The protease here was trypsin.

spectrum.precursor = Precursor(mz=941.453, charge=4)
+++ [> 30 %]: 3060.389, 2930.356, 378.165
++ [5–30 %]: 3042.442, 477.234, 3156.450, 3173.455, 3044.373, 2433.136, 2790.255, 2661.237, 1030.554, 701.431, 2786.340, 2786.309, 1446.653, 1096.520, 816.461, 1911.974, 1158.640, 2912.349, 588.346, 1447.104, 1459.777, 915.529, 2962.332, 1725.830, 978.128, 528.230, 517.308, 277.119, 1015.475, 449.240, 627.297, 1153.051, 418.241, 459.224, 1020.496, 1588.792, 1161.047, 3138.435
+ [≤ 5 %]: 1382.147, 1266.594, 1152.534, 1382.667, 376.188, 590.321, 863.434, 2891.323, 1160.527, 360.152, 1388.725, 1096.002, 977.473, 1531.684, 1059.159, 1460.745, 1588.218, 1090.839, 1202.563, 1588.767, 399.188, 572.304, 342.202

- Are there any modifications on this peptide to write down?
  Yes, this peptide has glutathionylation on C14.

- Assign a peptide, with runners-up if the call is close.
  - TFEVINPATEEVIC[Glutathione]SVHEATEKDVDLAVTAAR	0.90

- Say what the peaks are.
  277.119 int(FE), 342.202 int(EVI), 360.152 b3-18, 376.188 int(FEV), 378.165 b3, 399.188 int(PATE), 418.241 y4, 449.240 a4, 459.224 b4-18, 477.234 b4, 517.308 y5, 528.230 int(PATEE), 572.304 b5-18, 588.346 y6, 590.321 b5, 627.297 int(PATEEV), 701.431 y7, 816.461 y8, 863.434 y16^2+, 915.529 y9, 1020.496 y26^3+, 1030.554 y10, 1059.159 b26^3+, 1152.534 b18^2+, 1158.640 y11, 1160.527 y19^2+, 1266.594 y21^2+, 1388.725 y13, 1459.777 y14, 1531.684 b25^2+, 1588.218 b26^2+, 1588.792 y15, 1911.974 y18, 2433.136 y20, 2661.237 y22, 2790.255 y23, 2891.323 y24, 2930.356 b24-17, 2962.332 y25, 3042.442 y26-17, 3044.373 b25-18, 3156.450 y27-17, 3173.455 y27

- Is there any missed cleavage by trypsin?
  1 missed, following K22.